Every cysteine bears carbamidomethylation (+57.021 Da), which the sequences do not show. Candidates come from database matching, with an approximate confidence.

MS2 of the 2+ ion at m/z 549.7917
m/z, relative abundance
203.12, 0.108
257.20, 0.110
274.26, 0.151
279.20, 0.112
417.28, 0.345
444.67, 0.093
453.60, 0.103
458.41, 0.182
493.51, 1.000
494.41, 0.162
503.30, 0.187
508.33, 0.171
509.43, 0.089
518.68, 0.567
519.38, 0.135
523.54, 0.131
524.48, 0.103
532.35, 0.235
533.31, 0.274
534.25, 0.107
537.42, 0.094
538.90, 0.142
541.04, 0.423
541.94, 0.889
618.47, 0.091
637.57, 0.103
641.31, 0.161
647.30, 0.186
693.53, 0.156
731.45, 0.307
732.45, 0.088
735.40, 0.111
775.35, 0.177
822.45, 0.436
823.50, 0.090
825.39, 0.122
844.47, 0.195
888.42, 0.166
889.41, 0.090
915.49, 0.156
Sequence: LPLQEDEVR
Assignment confidence: secure
Lower-ranked matches: none
Formula: C47H79N13O17
Calculated mass: 1097.5717 Da
Precursor mass error: -2.6 ppm
Residues whose order the peaks leave open: E5-E7, V8-R9
Marked peaks:
274.26,y2
647.30,y5
775.35,y6
888.42,y7
493.51,y8^2+
825.39,b7
257.20,y2-NH3
541.04,parent-H2O^2+
889.41,y7 M+1

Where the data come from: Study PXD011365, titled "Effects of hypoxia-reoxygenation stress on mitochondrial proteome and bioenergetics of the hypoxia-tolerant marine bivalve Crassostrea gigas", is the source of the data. The biological material was derived from Magallana gigas. Recorded for this sample: material: gill mitochondria; extract: phosphoprotein-enriched mitochondrial proteins. Digestion of the proteins employed trypsin. Fragment m/z values are accurate only to about 0.5.